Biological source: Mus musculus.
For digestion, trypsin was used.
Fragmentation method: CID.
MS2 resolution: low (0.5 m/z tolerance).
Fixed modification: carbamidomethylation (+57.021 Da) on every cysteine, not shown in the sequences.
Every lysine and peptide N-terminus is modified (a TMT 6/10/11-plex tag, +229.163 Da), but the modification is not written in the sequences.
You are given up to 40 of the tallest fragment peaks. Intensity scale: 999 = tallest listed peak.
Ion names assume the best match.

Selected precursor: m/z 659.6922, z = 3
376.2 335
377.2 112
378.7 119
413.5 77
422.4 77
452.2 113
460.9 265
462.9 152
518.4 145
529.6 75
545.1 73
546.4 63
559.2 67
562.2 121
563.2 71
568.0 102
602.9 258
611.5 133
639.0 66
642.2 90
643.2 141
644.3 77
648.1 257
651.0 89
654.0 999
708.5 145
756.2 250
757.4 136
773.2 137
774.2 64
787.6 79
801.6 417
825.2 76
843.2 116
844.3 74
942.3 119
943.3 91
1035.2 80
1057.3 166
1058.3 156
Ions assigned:
- y1, 376.2
- y1+i, 377.2
- y5²⁺, 460.9
- b6-H2O²⁺, 462.9
- y6²⁺, 518.4
- y2-NH3, 545.1
- y2, 562.2
- y7²⁺, 568.0
- b8²⁺, 602.9
- y8²⁺, 611.5
- y3-NH3, 642.2
- b3, 643.2
- b3+i, 644.3
- b10²⁺, 708.5
- b4, 756.2
- y4, 773.2
- y4+i, 774.2
- b11²⁺, 801.6
- b5-H2O, 825.2
- b5, 843.2
- b5+i, 844.3
- b6, 942.3
- b6+i, 943.3
- y6, 1035.2
- b7, 1057.3
Top candidate: LNWLSVDFNN(-nh3)WK - 40%; or LNWLSVDFN(-nh3)NWK - 35%
Measured neutral mass: 1976.055 Da